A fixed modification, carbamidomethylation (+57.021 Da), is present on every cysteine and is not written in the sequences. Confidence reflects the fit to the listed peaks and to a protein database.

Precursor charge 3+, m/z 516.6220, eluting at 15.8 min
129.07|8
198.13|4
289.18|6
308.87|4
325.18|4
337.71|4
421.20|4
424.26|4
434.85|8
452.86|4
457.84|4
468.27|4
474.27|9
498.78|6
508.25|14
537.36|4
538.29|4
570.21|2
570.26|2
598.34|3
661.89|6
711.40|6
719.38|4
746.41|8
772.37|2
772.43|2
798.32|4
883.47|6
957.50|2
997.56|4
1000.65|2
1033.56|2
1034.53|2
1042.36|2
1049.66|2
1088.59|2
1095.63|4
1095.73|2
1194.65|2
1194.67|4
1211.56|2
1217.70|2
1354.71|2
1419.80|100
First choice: GAPQVVLHGSALEAAK
P(correct): 0.99
Monoisotopic mass: 1546.8467 Da
Share of listed intensity explained: 57%
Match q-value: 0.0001
Order not fixed by the main ion series: G1-A2, G9-E13, A14-K16
Annotation: y14 (1419.80), b2 (129.07), y8 (746.41), y3 (289.18), y10++ (498.78), y13++ (661.89), y9 (883.47), y12 (1194.67), a3 (198.13), internal PQVV (424.26), y11 (1095.63)

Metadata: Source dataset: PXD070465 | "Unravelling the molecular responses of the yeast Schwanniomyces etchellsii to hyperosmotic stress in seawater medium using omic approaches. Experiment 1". Experimental condition: organism: Schwanniomyces etchellsii; strain: CECT 11406; material: yeast cells. The proteins underwent trypsin digestion. The mass spectrometer used for acquisition was TripleTOF 6600+.